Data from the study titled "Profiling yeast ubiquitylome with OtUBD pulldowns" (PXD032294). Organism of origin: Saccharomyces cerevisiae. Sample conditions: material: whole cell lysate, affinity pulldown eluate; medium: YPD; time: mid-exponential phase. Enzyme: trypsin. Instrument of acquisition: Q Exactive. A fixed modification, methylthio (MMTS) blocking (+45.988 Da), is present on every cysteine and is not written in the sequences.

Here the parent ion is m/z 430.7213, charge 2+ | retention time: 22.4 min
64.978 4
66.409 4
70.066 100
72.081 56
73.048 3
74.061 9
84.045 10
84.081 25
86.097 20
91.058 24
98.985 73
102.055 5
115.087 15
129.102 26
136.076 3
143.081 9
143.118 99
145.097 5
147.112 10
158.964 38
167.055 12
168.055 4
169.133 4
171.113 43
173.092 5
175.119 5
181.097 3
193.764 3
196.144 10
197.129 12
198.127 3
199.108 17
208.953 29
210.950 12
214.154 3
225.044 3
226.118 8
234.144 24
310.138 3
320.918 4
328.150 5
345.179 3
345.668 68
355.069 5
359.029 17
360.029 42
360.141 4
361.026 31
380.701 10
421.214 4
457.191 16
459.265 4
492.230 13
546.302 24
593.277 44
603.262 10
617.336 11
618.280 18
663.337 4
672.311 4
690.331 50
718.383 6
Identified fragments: immonium P 70.07 | a2+ 143.12 | y6++ 345.67 | immonium V 72.08 | y6+ 690.33 | y5+ 593.28 | b2+ 171.11 | y1-H2O+ 129.10 | immonium K-NH3 84.08 | y2+ 234.14 | int. PT 199.11 | int. PTEE 457.19 | y4+ 492.23 | int. VP 197.13 | immonium E-H2O 84.05 | y1+ 147.11 | immonium T 74.06 | immonium E 102.06 | int. PTE 328.15 | int. TEE 360.14 | int. VP-CO 169.13 | y3-H2O+ 345.18 | int. PTE-H2O 310.14 | int. PT-H2O 181.10
Call: AVPTEESK
Estimated probability: 99%
Modified residues: none
Elemental formula: C36H61N9O15
Calculated monoisotopic mass: 859.4287 Da
Mass error: -0.8 ppm
Bonds covered: 5 of 7
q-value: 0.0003
Source protein: GTP-binding protein YPT31/YPT8 (YPT31, P38555)
Residues: 135-142
Stretches of unproven order: A1-V2
Likely also present: AATASANVR (2+), giving b2+ 143.08 | y1+ 175.12 | y4+ 459.27 | y5+ 546.30 | y6+ 617.34 | y7+ 718.38